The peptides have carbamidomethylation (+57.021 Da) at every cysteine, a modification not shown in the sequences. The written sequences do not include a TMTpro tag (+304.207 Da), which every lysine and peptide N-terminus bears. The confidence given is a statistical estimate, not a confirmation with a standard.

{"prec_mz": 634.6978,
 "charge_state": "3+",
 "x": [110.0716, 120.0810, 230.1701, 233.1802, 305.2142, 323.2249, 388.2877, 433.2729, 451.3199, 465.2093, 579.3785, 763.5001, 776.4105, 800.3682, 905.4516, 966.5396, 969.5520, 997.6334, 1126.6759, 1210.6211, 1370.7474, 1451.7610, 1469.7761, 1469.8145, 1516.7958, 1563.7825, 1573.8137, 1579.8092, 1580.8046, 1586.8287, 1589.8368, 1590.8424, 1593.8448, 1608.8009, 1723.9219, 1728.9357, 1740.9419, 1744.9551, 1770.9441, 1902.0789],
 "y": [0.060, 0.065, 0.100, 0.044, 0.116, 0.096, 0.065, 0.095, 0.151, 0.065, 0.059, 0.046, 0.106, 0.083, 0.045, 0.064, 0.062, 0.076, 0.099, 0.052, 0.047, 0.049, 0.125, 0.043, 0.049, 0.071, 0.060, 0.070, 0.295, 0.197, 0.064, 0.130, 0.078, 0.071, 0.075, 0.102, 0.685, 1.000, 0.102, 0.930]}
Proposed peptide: unknown

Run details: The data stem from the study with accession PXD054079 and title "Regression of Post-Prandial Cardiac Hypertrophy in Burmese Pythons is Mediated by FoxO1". Biological source: Python bivittatus. Enzymatic digestion was performed using trypsin. Which instrument? Q Exactive HF-X. Fragment peaks have been charge-reduced to 1+ wherever their charge could be determined.